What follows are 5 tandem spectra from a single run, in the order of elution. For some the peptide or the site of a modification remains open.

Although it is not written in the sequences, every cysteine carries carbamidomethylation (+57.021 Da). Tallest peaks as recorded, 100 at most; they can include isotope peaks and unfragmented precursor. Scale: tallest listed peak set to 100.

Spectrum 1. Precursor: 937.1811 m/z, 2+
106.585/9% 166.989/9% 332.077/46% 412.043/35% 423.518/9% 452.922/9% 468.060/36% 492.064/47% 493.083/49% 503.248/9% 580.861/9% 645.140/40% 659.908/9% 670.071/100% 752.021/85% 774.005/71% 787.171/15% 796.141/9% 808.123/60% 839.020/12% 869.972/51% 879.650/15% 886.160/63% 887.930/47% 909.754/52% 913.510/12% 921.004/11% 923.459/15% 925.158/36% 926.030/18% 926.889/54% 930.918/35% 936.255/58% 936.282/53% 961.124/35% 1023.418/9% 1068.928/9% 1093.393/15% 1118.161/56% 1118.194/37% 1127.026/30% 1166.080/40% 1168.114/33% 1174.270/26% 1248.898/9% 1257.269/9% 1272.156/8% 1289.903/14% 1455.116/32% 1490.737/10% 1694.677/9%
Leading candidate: unassigned

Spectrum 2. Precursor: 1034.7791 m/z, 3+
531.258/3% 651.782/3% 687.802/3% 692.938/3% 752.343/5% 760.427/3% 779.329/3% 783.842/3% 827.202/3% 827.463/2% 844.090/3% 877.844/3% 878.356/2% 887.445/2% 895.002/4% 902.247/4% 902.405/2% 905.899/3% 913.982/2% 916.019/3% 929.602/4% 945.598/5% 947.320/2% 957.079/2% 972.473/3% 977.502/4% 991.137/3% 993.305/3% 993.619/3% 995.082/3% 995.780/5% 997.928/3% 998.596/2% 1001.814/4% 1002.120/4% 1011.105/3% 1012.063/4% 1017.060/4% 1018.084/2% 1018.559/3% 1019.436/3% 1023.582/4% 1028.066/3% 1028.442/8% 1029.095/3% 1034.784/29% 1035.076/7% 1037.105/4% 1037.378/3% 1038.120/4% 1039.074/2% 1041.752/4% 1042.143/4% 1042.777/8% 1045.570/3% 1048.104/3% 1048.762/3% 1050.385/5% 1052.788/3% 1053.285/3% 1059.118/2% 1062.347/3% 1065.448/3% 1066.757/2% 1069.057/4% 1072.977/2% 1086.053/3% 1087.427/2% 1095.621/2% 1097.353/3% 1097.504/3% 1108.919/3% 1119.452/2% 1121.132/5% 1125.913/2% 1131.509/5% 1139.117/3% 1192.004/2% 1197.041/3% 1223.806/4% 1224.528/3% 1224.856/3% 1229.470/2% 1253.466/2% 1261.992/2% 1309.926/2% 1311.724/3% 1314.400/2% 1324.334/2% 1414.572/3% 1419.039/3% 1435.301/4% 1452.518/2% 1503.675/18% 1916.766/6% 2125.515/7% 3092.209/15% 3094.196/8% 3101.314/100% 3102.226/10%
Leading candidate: unidentified

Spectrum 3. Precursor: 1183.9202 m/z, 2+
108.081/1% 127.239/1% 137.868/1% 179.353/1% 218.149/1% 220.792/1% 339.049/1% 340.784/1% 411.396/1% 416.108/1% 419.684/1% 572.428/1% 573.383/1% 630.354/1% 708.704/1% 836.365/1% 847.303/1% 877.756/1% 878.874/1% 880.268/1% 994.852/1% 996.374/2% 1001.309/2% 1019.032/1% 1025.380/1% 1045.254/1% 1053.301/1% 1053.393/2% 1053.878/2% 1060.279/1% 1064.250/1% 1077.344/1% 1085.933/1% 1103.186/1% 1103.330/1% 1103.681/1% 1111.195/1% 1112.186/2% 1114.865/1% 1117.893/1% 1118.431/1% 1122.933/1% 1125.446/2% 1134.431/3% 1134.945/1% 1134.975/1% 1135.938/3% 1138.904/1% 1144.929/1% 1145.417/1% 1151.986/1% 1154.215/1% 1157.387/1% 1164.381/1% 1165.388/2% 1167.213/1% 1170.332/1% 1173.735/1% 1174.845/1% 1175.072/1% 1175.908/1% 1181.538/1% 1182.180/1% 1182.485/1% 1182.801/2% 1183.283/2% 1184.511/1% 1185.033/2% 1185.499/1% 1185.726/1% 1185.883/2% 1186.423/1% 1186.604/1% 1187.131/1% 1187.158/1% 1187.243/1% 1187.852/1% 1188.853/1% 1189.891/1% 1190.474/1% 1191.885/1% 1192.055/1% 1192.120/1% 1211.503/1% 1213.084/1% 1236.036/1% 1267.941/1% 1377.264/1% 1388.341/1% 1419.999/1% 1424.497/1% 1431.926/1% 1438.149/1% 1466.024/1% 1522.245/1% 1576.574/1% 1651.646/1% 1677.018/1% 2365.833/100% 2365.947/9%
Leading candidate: none found

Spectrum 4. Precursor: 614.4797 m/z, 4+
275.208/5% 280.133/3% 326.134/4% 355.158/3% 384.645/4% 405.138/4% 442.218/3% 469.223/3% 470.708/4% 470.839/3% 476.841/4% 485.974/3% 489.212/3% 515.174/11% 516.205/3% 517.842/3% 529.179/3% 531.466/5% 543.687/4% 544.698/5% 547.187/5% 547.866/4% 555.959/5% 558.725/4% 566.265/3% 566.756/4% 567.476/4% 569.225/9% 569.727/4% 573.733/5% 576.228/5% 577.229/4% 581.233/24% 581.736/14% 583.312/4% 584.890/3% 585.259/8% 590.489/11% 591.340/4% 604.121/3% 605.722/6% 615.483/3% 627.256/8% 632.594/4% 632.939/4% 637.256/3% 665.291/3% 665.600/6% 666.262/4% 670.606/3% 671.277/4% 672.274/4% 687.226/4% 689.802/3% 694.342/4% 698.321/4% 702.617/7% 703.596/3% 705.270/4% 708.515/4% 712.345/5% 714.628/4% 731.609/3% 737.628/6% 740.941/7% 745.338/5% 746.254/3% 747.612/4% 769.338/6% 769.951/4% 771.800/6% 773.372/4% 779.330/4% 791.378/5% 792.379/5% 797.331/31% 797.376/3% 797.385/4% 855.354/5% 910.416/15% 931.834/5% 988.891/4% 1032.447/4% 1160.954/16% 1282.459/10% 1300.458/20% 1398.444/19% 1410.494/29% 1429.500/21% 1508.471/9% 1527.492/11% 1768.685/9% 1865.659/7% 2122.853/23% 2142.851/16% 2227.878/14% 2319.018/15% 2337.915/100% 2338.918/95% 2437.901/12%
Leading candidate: no reliable match

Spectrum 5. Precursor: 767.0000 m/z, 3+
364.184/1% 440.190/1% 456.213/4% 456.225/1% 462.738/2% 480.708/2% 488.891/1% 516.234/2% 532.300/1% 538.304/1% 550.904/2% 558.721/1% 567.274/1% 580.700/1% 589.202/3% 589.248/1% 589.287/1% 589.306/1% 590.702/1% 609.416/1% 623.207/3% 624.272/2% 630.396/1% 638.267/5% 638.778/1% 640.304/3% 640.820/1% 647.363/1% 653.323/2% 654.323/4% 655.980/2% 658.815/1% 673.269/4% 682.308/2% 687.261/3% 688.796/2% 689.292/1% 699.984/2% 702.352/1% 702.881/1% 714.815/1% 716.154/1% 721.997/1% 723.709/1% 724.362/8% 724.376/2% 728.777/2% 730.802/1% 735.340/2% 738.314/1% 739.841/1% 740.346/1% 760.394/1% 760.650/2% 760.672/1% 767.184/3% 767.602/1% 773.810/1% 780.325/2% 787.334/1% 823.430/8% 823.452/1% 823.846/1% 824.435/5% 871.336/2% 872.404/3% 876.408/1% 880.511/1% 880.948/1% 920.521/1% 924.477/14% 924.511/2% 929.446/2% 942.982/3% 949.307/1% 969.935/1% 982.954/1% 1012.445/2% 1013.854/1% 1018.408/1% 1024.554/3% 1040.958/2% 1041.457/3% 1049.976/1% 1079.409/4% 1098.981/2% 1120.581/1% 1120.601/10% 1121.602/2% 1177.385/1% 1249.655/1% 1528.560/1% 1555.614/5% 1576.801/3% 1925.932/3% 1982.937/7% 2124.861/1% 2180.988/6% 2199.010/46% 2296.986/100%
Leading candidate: no reliable match

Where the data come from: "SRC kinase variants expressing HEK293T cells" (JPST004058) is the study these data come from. Organism(s): Homo sapiens. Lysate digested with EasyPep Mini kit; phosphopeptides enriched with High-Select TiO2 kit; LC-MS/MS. Experimental condition: strain: HEK293T; material: cell lysate; extract: TiO2 phosphopeptide enrichment. Digest: trypsin.